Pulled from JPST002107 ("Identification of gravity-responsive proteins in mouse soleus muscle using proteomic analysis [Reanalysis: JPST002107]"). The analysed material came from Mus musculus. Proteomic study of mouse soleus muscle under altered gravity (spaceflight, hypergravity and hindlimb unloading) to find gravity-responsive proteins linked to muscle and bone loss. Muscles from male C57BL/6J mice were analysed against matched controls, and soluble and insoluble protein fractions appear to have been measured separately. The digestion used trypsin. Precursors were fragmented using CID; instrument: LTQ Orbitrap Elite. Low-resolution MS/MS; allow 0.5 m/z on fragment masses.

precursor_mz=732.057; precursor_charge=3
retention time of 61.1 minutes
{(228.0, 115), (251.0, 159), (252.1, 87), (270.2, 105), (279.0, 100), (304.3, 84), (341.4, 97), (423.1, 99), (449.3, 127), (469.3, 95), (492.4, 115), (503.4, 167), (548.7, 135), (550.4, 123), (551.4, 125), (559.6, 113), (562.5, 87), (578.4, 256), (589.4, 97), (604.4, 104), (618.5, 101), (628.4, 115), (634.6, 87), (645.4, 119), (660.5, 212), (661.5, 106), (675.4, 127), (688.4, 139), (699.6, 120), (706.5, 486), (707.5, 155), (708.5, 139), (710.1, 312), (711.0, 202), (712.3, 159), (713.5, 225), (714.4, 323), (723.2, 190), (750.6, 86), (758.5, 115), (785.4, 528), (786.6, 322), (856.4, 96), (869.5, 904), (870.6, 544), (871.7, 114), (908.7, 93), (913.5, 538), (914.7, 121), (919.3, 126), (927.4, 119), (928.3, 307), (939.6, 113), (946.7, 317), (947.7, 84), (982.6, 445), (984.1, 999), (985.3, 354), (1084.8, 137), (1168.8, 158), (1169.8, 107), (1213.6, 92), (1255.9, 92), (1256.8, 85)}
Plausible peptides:
* VKLNQENLSSVLYKENMGK	very high
Matched intensity: 35% | Cleavages seen: 9 of 18 | Source protein: Nebulin (Neb, A0A571BF58) | Species: Mus musculus
Peak assignments: b3 341.4; y4 449.3; y5 578.4; y11 2+ 628.4; y6-H2O 688.4; y6 706.5; y6 iso1 707.5; y7 869.5; y16 2+ 927.4; b8 939.6; y8 982.6; y17 2+ 984.1; y10 1168.8; y10 iso1 1169.8; y11 1255.9; y11 iso1 1256.8